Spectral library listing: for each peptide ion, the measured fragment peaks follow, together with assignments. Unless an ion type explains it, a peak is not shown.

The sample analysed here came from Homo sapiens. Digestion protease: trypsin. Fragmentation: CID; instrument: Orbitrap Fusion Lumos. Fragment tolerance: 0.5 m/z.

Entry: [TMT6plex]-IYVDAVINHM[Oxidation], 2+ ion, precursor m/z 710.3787
303.1 8 <y2>
343.2 8 <b1>
417.1 12 <y3>
530.3 8 <y4>
605.5 13 <b3>
627.9 42 <b9(2+)>
683.3 9 <y6-17>
692.4 16 <a4>
700.2 14 <y6>
701.8 100 <precursor-18(2+)>
720.4 27 <b4>
721.3 5 <b4 13C>
791.4 11 <b5>
890.5 28 <b6>
891.7 6 <b6 13C>
1003.6 33 <b7>
1004.7 7 <b7 13C>
1077.5 6 <y9>
1117.7 32 <b8>
Match confidence: 99%

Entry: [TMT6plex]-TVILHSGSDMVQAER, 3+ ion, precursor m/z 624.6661
375.2 10 <y3>
397.5 61 <b5(2+)>
430.3 8 <b2>
441.0 53 <b6(2+)>
460.5 20 <b7-18(2+)>
469.5 10 <b7(2+)>
503.3 19 <y4>
513.1 18 <b8(2+)>
543.4 39 <b3>
544.4 12 <b3 13C>
561.3 20 <b9-18(2+)>
570.6 78 <b9(2+)>
602.4 17 <y5>
609.2 49 <y11(2+)>
618.9 100 <precursor-18(3+)>
636.1 14 <b10(2+)>
656.4 100 <b4>
657.4 48 <b4 13C>
685.8 20 <b11(2+)>
733.3 28 <y6>
734.3 13 <y6 13C>
749.4 11 <b12(2+)>
840.9 16 <b14-17(2+) or b14-18(2+)>
848.4 12 <y7>
849.8 25 <b14(2+)>
935.4 9 <y8>
992.4 28 <y9>
1079.5 40 <y10>
Match confidence: 99%

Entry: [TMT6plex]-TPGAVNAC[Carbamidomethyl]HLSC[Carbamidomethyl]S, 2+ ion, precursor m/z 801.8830
331.2 13 <b1>
569.3 97 <b9(2+)>
603.3 21 <y5>
625.9 100 <b10(2+)>
655.4 19 <b5>
669.3 61 <b11(2+)>
749.3 42 <b12(2+)>
763.2 15 <y6>
769.6 36 <b6>
770.5 16 <b6 13C>
793.0 81 <precursor-18(2+)>
840.4 17 <b7>
1000.6 65 <b8>
1272.6 26 <y12>
1273.6 13 <y12 13C>
Match confidence: 99%